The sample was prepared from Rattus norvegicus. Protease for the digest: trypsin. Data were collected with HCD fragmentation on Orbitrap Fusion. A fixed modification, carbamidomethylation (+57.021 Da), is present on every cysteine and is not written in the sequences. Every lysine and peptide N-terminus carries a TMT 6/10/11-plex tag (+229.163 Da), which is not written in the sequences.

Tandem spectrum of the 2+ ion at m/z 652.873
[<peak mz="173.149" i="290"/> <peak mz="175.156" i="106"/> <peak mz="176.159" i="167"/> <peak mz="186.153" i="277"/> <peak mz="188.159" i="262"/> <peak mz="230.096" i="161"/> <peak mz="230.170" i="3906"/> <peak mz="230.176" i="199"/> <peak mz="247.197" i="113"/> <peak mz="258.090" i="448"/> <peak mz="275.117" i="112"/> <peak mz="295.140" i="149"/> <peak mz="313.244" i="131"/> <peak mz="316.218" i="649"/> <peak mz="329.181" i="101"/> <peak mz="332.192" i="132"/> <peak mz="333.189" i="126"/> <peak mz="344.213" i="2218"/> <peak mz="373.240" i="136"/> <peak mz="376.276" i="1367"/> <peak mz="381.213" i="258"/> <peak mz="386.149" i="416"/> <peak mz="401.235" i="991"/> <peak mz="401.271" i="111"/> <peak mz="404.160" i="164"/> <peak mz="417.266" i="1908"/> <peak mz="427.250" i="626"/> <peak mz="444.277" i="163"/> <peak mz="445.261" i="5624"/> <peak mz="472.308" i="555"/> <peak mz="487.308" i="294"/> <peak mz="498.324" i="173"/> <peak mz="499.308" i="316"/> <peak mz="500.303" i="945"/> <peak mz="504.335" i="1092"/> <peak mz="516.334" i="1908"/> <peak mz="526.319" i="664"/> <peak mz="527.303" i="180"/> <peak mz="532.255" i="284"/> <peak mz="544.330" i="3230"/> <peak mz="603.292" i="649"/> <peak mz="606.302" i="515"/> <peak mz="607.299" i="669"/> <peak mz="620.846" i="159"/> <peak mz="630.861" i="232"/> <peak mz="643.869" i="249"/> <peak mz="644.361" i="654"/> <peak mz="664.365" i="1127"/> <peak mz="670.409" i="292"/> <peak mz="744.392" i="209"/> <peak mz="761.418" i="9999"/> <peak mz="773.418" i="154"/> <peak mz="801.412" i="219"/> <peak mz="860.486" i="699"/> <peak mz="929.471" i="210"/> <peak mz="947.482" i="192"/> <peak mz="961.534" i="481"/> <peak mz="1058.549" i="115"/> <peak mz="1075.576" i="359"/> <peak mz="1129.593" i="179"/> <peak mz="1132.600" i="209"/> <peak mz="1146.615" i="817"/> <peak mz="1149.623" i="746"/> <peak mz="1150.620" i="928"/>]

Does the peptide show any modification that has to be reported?
The answer is no.

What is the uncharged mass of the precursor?
With 1.00728 as the proton mass, (m/z − 1.00728) × 2 = 1303.731 Da.

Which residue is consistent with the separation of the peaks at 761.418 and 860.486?
The peaks are 99.068 apart, matching valine (V) with residue mass 99.068.

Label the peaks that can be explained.
376.276	y1 +K
504.335	y2 +Q
664.365	y3 +C
761.418	y4 +P
381.213	y4^2
860.486	y5 +V
961.534	y6 +T
344.213	b1 +N
445.261	b2 +T
544.330	b3 +V
801.412	b5 +PC
929.471	b6 +Q
487.308	y2-17
744.392	y4-17
427.250	b2-18
526.319	b3-18
527.303	b3-17
316.218	a1
417.266	a2
516.334	a3
773.418	a5
643.869	prec-18^2
644.361	prec-17^2
230.096	PC-28 internal
258.090	PC internal
386.149	PCQ internal
230.170	cleaved tag

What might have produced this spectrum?
* NTVPCQK [0.99]

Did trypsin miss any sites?
No missed sites.